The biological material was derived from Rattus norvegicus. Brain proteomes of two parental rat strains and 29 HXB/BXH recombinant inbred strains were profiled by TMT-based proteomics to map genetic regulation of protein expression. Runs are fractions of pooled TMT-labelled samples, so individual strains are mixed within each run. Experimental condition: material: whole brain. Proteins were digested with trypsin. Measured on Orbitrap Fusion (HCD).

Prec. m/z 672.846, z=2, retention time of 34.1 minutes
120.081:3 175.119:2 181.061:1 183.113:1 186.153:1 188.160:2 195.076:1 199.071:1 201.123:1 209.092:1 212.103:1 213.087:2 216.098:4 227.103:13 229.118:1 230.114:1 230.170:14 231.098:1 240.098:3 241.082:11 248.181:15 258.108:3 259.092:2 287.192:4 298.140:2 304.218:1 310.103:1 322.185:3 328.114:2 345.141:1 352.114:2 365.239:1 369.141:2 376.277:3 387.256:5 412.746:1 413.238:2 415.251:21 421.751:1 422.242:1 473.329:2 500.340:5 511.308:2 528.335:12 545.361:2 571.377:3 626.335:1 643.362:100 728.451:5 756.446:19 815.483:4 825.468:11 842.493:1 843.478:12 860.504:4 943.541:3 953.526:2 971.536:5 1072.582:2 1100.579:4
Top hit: [TMT6plex]-GQLDLSQEEP (99%)
Elemental formula: C54[13C]4H94N13[15N]O22; Calculated mass: 1343.6772 Da; Neutral mass: 1343.677 Da; Order taken from the database: E9-P10
Peak identities:
120.081 3 unassigned
175.119 2 unassigned
181.061 1 unassigned
183.113 1 int(LS-H2O)
186.153 1 unassigned
188.160 2 unassigned
195.076 1 unassigned
199.071 1 unassigned
201.123 1 int(LS)
209.092 1 unassigned
212.103 1 unassigned
213.087 2 unassigned
216.098 4 int(SQ)
227.103 13 y2-H2O
229.118 1 int(LD)
230.114 1 int(QE-CO)
230.170 14 tag ion
231.098 1 int(EE-CO)
240.098 3 int(QE-H2O)
241.082 11 int(EE-H2O)
248.181 15 unassigned
258.108 3 int(QE)
259.092 2 int(EE)
287.192 4 b1
298.140 2 unassigned
304.218 1 unassigned
310.103 1 unassigned
322.185 3 unassigned
328.114 2 unassigned
345.141 1 int(SQE)
352.114 2 unassigned
365.239 1 unassigned
369.141 2 unassigned
376.277 3 unassigned
387.256 5 a2
412.746 1 unassigned
413.238 2 unassigned
415.251 21 b2
421.751 1 unassigned
422.242 1 unassigned
473.329 2 unassigned
500.340 5 a3
511.308 2 b3-NH3
528.335 12 b3
545.361 2 unassigned
571.377 3 unassigned
626.335 1 b4-NH3
643.362 100 b4
728.451 5 a5
756.446 19 b5
815.483 4 a6
825.468 11 b6-H2O
842.493 1 unassigned
843.478 12 b6
860.504 4 unassigned
943.541 3 a7
953.526 2 b7-H2O
971.536 5 b7
1072.582 2 a8
1100.579 4 b8